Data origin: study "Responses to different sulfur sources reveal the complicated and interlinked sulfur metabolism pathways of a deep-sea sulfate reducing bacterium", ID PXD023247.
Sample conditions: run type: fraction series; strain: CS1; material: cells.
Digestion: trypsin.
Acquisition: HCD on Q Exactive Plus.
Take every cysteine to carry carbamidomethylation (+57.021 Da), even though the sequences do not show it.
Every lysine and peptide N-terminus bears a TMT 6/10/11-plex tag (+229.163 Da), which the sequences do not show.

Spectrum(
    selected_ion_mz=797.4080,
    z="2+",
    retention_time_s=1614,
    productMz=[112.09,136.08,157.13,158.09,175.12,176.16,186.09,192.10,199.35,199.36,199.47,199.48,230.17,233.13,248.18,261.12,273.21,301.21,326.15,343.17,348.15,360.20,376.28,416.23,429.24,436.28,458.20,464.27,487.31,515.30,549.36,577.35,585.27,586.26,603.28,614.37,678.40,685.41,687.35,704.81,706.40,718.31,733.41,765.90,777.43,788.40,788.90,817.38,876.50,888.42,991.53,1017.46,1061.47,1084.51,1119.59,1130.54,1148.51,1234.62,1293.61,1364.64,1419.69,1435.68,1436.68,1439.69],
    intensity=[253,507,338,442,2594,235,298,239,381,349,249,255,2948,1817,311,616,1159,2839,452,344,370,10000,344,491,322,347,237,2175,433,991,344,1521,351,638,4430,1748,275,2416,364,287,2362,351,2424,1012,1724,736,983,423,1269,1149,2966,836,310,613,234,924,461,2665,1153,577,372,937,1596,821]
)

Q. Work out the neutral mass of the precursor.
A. Mass (neutral) 1592.801 Da, computed as (m/z − 1.00728) × 2.

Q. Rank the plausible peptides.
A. AYLEAVDQDGQR [almost certain]

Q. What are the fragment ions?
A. R-NH3 immonium = 112.09; Y immonium = 136.08; y1-NH3 = 158.09; y1 = 175.12; internal GQ = 186.09; cleaved tag = 230.17; a1 = 273.21; b1 = 301.21; y3-NH3 = 343.17; y3 = 360.20; a2 = 436.28; y4-NH3 = 458.20; b2 = 464.27; a3 = 549.36; b3 = 577.35; y5-H2O = 585.27; y5-NH3 = 586.26; y5 = 603.28; a4 = 678.40; b4 = 706.40; y6 = 718.31; b5 = 777.43; prec-H2O²⁺ = 788.40; prec-H2O²⁺ M+1 = 788.90; y7 = 817.38; b6 = 876.50; y8 = 888.42; b7 = 991.53; y9 = 1017.46; b8 = 1119.59; y10 = 1130.54; b9 = 1234.62; y11 = 1293.61; b11 = 1419.69

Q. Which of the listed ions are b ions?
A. b1, b2, b3, b4, b5, b6, b7, b8, b9 and b11.

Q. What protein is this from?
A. CocE/NonD family hydrolase (E8L03_08330, A0ABX6NFD2), residues 536 to 547; number of other genes with the same peptide: 1.

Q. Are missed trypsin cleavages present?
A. Zero.

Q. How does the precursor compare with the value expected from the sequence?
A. By calculation the m/z is 797.4071, which means an error of +1.1 ppm.